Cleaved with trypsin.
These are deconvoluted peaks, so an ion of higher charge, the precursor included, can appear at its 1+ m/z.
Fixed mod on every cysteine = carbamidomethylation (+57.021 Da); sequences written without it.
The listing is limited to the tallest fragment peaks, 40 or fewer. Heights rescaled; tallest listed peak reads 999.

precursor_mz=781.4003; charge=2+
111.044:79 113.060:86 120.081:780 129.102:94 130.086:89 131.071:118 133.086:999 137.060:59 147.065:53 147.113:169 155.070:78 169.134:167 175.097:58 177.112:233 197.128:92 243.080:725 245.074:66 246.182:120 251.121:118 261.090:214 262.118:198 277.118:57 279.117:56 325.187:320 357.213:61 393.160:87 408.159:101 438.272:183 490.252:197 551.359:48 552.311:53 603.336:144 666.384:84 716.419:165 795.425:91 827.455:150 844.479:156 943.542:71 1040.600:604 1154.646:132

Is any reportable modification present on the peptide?
Yes. Reportable: acetylation on the N-terminus.

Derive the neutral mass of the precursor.
Take the m/z, subtract 1.00728, multiply what remains by 2, and you get 1560.786 Da.

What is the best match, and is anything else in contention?
[+42.0106]-SMFNPVQLIDEVK
Estimated probability: 99%

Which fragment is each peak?
y1 = 147.113, y2 = 246.182, y4 = 490.252, y5 = 603.336, y6 = 716.419, y7 = 844.479, y8 = 943.542, y9 = 1040.600, y10 = 1154.646, b2 = 261.090, b3 = 408.159, y1-H2O = 129.102, y1-NH3 = 130.086, y3-H2O = 357.213, y7-NH3 = 827.455, b2-H2O = 243.080, PV-CO internal = 169.134, PV internal = 197.128, MF-CO internal = 251.121, FN internal = 262.118, MF internal = 279.117, PVQ internal = 325.187, MFN internal = 393.160, PVQL internal = 438.272, PVQLI internal = 551.359, PVQLID internal = 666.384, imm F = 120.081

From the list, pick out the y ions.
y1, y2, y4, y5, y6, y7, y8, y9 and y10.

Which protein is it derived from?
Uncharacterized protein LOC118275050 (LOC118275050, A0A9R0DDK8, Spodoptera frugiperda), residues 2 to 14.

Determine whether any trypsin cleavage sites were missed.
No site was missed.

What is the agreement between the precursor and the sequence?
Expected m/z 781.4002; deviation +0.2 ppm.